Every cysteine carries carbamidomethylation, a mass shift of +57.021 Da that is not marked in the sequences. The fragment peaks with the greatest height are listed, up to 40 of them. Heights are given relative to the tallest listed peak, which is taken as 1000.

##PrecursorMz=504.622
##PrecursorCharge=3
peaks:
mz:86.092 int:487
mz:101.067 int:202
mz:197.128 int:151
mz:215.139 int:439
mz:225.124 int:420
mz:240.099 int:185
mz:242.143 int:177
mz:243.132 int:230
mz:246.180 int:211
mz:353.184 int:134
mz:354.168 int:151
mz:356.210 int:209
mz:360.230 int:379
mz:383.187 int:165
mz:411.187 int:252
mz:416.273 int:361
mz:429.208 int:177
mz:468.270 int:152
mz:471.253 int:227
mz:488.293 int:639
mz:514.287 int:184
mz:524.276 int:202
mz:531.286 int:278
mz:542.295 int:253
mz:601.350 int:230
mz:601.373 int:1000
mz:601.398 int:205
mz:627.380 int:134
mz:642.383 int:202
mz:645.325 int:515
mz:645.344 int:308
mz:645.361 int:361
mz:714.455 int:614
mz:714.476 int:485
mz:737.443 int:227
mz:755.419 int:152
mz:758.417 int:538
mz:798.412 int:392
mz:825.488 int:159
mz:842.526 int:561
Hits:
#1 ELEGLQQLLQNVK: 0.99
Formula: C66H114N18O22 | Calculated mass: 1510.8355 Da | Share of listed intensity explained: 51% | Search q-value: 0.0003 | Protein: Golgin subfamily A member 3 (GOLGA3, Q08378) | Taxon: Homo sapiens | Precursor neutral mass: 1510.844 Da | Residues the ladder does not order: E1-L2, E3-G4, V12-K13
Peaks accounted for:
* 215.139 = a2
* 225.124 = b2-H2O
* 243.132 = b2
* 246.180 = y2
* 354.168 = b3-H2O
* 360.230 = y3
* 411.187 = b4-H2O
* 429.208 = b4
* 471.253 = y4-NH3
* 488.293 = y4
* 524.276 = b5-H2O
* 542.295 = b5
* 601.373 = y5
* 714.455 = y6
* 798.412 = b7
* 825.488 = y7-NH3
* 842.526 = y7

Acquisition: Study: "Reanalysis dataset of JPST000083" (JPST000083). Sample source (organism): Homo sapiens. Deep proteome profiling of a human induced pluripotent stem cell line by single-shot LC-MS/MS on a two-meter monolithic silica C18 capillary column without prefractionation. there are no experimental groups. Conditions of this sample: strain: 414C2 induced pluripotent stem cell line; material: cells. The enzyme used for digestion was trypsin. Measured on TripleTOF 5600.